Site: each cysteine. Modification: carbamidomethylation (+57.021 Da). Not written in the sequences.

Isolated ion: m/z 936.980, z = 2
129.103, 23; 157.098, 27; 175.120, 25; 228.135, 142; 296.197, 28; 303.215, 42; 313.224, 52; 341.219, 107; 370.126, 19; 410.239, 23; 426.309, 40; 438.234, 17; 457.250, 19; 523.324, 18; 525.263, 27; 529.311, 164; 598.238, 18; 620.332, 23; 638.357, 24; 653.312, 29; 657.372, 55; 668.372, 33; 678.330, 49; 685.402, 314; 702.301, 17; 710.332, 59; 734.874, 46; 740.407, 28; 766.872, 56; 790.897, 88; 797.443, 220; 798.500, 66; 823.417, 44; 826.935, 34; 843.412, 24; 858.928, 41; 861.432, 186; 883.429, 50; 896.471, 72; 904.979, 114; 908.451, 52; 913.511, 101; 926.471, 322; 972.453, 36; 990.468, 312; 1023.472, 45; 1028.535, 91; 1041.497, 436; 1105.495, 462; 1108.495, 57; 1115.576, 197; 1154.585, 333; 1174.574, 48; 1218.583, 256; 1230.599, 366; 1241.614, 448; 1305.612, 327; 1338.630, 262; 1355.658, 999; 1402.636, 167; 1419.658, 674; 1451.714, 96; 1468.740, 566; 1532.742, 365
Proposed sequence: GVALLNSLDEGM(ox)QPEKR
Estimated probability: 99%
Mods: oxidation on M12
Formula: C78H133N23O28S
Theoretical neutral mass: 1871.9411 Da
Intensity explained: 75%
Cleavages seen: 13 of 16
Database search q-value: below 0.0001
Species: Toxoplasma gondii
Precursor neutral mass: 1871.945 Da
What each peak is: 175.12 is y1 | 303.22 is y2 | 529.31 is y4 | 657.37 is y5 | 861.43 is y7 | 990.47 is y8 | 1105.50 is y9 | 1218.58 is y10 | 1305.61 is y11 | 653.31 is y11++ | 1419.66 is y12 | 710.33 is y12++ | 1532.74 is y13 | 766.87 is y13++ | 823.42 is y14++ | 858.93 is y15++ | 157.10 is b2 | 228.14 is b3 | 341.22 is b4 | 740.41 is y6-CH4SO | 843.41 is y7-H2O | 926.47 is y8-CH4SO | 972.45 is y8-H2O | 1041.50 is y9-CH4SO | 1154.59 is y10-CH4SO | 1241.61 is y11-CH4SO | 1355.66 is y12-CH4SO | 1402.64 is y12-NH3 | 678.33 is y12-CH4SO++ | 1468.74 is y13-CH4SO | 734.87 is y13-CH4SO++ | 826.94 is y15-CH4SO++ | 638.36 is b7-NH3 | 129.10 is a2 | 313.22 is a4 | 904.98 is parent-CH4SO++

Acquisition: The study covers Homo sapiens and Toxoplasma gondii RH. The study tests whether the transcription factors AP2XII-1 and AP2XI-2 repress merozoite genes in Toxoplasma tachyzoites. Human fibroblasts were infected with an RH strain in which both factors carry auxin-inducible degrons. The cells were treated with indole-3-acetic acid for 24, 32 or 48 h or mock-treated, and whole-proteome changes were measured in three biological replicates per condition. The proteins had been digested by trypsin. Data were collected on Q Exactive HF.